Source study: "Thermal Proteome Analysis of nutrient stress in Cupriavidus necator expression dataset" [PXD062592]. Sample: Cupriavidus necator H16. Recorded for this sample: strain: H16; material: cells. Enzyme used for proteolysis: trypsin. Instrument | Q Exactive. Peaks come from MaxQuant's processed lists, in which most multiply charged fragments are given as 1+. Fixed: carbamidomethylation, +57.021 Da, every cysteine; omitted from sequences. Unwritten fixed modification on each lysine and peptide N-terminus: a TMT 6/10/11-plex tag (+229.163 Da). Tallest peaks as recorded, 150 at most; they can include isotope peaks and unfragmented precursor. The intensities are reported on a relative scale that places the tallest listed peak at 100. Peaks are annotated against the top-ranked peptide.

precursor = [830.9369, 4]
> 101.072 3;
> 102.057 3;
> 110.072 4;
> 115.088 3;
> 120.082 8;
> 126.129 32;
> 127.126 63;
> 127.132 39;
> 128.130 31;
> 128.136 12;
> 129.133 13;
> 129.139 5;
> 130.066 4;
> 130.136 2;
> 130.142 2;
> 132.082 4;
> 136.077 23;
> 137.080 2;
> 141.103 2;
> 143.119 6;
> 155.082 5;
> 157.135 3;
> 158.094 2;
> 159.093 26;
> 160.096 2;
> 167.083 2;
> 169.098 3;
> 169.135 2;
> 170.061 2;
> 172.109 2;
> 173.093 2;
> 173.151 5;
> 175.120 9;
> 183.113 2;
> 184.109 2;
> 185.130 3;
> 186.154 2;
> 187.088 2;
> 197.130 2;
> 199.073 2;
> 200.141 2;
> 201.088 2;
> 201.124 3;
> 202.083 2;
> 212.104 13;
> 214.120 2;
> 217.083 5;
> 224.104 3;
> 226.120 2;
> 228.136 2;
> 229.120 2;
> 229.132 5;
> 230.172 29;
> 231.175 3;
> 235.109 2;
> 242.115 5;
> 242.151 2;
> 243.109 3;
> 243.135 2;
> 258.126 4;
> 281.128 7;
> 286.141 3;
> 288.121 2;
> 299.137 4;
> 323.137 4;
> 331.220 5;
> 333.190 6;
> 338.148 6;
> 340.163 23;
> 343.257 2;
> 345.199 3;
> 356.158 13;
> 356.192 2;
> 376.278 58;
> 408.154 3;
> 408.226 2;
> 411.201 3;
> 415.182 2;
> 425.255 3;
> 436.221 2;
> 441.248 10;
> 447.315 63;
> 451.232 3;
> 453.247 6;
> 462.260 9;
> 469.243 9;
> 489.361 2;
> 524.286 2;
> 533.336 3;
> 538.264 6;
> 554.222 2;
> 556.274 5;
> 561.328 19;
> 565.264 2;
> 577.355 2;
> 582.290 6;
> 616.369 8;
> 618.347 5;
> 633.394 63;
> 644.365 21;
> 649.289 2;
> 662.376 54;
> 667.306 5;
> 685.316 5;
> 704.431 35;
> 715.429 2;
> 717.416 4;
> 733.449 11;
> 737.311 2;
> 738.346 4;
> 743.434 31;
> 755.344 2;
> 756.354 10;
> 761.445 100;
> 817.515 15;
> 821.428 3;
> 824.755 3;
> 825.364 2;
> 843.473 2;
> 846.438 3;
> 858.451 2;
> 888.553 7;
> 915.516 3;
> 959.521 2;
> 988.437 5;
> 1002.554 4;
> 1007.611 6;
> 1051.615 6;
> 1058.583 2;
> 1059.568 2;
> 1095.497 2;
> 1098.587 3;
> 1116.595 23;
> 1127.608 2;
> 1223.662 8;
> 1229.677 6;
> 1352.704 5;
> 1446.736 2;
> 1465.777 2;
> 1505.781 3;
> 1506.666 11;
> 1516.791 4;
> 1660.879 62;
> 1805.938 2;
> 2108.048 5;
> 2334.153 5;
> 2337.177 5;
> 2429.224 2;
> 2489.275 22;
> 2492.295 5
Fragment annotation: y1 +K = 376.278 | y2 +A = 447.315 | y3 +W = 633.394 | y4 +A = 704.431 | y5 +L = 817.515 | y6 +A = 888.553 | y7 +Y = 1051.615 | y9 +GD = 1223.662 | y10 +E = 1352.704 | b1 +T = 331.220 | b2 +M = 462.260 | b3 +V = 561.328 | b4 +T = 662.376 | b5 +V = 761.445 | b7 +PG = 915.516 | b8 +S = 1002.554 | b9 +G = 1059.568 | b10 +G = 1116.595 | b11 +L = 1229.677 | b14 +SEA = 1516.791 | y3-NH3 = 616.369 | b4-H2O = 644.365 | b5-H2O = 743.434 | b10-H2O = 1098.587 | a3 = 533.336 | a5 = 733.449 | parent^2 = 1660.879 | internal-AP-CO = 141.103 | internal-PG = 155.082 | internal-AL-CO = 157.135 | internal-AP = 169.098 | internal-VP-CO = 169.135 | internal-EA-CO = 173.093 | internal-VT-H2O = 183.113 | internal-PN-CO = 184.109 | internal-AL = 185.130 | internal-VP = 197.130 | internal-SE-H2O = 199.073 | internal-EA = 201.088 | internal-VT = 201.124 | internal-GSG = 202.083 | internal-PN = 212.104 | internal-SE = 217.083 | internal-PGS-H2O = 224.104 | internal-GGL = 228.136 | internal-YA = 235.109 | internal-PGS = 242.115 | internal-QL = 242.151 | internal-NQ = 243.109 | internal-LE = 243.135 | internal-AW = 258.126 | internal-SEA = 288.121 | internal-PGSG = 299.137 | internal-PNQ = 340.163 | internal-PGSGG = 356.158 | internal-NQL = 356.192 | internal-APNQ = 411.201 | internal-LEGD = 415.182 | internal-PNQL = 453.247 | internal-PGSGGL = 469.243 | internal-PNQLE = 582.290 | imm Q = 101.072 | imm E = 102.057 | imm Y = 136.077 | imm W = 159.093 | tag ion = 230.172 | reporter ion = 126.129 | reporter ion = 127.126 | reporter ion = 127.132 | reporter ion = 128.130 | reporter ion = 128.136 | reporter ion = 129.133 | reporter ion = 129.139 | reporter ion = 130.136 | reporter ion = 130.142 | imm Y isotope = 137.080 | imm W isotope = 160.096 | tag ion isotope = 231.175
Hits: {"TMVTVPGSGGLSEAPNQLEGDYALAWAK": "99%"}
Molecular formula: C142[13C]8H236N34[15N]2O46S
Mass error: +0.6 ppm
Intensity explained: 79%
Backbone bonds with an ion: 20 of 27
Protein: Flavocytochrome C (hcaD, Q0K5T8)
Order not shown by the fragments: P6-G7, S12-A14, P15-L18, G20-D21